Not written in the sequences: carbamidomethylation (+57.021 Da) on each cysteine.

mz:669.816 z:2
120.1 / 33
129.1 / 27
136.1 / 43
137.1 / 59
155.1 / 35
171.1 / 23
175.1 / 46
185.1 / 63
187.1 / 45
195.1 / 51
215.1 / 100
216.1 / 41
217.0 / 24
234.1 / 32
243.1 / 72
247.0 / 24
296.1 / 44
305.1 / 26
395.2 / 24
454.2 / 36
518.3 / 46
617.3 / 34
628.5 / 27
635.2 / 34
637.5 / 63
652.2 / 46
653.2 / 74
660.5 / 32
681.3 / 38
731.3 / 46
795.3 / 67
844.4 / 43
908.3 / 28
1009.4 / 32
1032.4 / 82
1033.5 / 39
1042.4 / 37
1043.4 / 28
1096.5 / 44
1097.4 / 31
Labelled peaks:
y1	185.1
y4	518.3
y5	681.3
y6	795.3
y7	908.3
y8	1009.4
y9	1096.5
b2	243.1
a2	215.1
imm Y	136.1
y9 M+1	1097.4
Candidates, best first:
#1 LESTLNYGM[+15.9949]ER[+10.0083] [confident]
PTMs: oxidation on M9 and a heavy SILAC label on R11
Elemental formula: C49[13C]6H89N11[15N]4O21S
Calculated monoisotopic mass: 1337.6161 Da
Protein match: Coatomer subunit beta' (COPB2, P35606)
Taxon: Homo sapiens
Precursor neutral mass: 1337.617 Da
Order taken from the database: L1-E2, G8-E10

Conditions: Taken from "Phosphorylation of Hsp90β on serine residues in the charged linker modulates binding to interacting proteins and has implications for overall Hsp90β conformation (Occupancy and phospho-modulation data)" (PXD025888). Species sampled: Homo sapiens. Tandem mass spectra were obtained on Orbitrap Fusion. MS2 resolution: low (0.5 m/z tolerance).